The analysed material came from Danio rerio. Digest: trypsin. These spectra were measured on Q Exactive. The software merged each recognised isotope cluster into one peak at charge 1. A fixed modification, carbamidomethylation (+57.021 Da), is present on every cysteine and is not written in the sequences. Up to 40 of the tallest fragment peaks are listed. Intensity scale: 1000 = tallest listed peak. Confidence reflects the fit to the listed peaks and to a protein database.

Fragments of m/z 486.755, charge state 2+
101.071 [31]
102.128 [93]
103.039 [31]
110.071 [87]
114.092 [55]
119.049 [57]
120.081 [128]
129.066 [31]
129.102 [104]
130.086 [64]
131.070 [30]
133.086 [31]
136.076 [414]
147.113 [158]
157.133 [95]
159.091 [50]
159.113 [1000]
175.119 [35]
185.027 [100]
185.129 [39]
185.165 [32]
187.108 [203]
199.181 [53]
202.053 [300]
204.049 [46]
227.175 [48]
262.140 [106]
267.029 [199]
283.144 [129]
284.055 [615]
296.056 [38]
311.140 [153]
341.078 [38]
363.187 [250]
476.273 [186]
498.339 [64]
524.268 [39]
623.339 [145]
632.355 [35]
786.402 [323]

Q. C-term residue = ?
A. Lysine, written K.

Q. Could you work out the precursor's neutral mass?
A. The neutral mass is 971.495 Da, from (m/z − 1.00728) × 2.

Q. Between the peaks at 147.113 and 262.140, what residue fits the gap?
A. The match is aspartate (D): gap 115.027, residue mass 115.027.

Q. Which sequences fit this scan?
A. SVYFITDK (99%)

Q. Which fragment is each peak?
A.
* 159.11 = a_2
* 136.08 = Y immonium
* 786.40 = y_6
* 363.19 = y_3
* 187.11 = b_2
* 476.27 = y_4
* 147.11 = y_1
* 311.14 = internal YF
* 623.34 = y_5
* 283.14 = internal YF-CO
* 120.08 = F immonium
* 262.14 = y_2
* 129.10 = y_1-H2O
* 130.09 = y_1-NH3

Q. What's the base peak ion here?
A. The peak at m/z 159.113 is the ion a_2, which here means the first 2 residues (SV), charge 1+, minus CO.